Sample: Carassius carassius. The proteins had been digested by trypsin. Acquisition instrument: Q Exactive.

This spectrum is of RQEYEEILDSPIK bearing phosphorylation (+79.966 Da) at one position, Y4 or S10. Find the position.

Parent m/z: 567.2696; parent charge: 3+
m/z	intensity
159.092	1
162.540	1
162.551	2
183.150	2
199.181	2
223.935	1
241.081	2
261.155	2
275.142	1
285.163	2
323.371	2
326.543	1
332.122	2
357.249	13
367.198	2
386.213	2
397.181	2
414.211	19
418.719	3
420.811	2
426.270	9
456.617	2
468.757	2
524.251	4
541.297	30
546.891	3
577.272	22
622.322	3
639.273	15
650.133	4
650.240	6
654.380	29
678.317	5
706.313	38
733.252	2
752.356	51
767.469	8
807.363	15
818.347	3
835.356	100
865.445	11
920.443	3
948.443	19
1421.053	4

Localized to S10: RQEYEEILDS[Phospho]PIK. There is a fit between b5+ at 706.313, y6+ at 752.356 and b6+ at 835.356 and S10, and none between b5+ at 706.313, y6+ at 752.356 and b6+ at 835.356 and Y4.

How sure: 99%
Identified fragments: b2+ (285.16), y3+ (357.25), a3+ (386.21), b3-NH3+ (397.18), b3+ (414.21), y4-H3PO4+ (426.27), y4+ (524.25), y5-H3PO4+ (541.30), b4+ (577.27), y5+ (639.27), y6-H3PO4+ (654.38), a5+ (678.32), b5+ (706.31), y6+ (752.36), y7-H3PO4+ (767.47), a6+ (807.36), b6+ (835.36), y7+ (865.45), a7+ (920.44), b7+ (948.44)